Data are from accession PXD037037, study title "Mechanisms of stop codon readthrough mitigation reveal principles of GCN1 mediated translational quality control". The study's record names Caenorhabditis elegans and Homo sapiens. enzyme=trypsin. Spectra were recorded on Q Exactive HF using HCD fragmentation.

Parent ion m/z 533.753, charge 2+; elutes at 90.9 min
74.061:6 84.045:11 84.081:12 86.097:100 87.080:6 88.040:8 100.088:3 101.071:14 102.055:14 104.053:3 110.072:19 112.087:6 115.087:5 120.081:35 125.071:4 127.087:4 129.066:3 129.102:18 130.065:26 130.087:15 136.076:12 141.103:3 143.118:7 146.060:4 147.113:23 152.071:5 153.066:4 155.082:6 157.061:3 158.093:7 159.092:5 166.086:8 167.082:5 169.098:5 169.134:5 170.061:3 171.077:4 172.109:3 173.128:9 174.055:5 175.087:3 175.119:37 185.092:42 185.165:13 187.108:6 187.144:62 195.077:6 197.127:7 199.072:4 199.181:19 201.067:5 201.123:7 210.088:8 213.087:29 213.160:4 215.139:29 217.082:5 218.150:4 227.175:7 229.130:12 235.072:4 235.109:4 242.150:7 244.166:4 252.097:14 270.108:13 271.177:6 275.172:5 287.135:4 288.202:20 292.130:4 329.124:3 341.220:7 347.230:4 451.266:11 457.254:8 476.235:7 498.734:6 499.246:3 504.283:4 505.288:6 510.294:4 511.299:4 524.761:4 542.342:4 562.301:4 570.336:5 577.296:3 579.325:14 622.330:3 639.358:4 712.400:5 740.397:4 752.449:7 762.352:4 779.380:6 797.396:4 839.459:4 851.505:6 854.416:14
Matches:
1. DPGW[+31.9898]QYLR [highly likely, 90%]
Mods: dioxidation on W4
Formula: C48H67N13O15
Monoisotopic mass: 1065.4880 Da
Matched intensity: 39%
Bonds covered: 7 of 7
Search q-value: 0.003
Species: Caenorhabditis elegans
Fragment annotation:
y1	175.119
y2	288.202
y3	451.266
y4	579.325
y5	797.396
y6	854.416
y7²⁺	476.235
b2	213.087
b3	270.108
y1-NH3	158.093
y2-NH3	271.177
y4-NH3	562.301
b2-H2O	195.077
b3-H2O	252.097
a1	88.040
a2	185.092
immonium Q-NH3	84.045
immonium L/I	86.097
immonium Q	101.071
immonium R-NH3	112.087
immonium Y	136.076
immonium W	159.092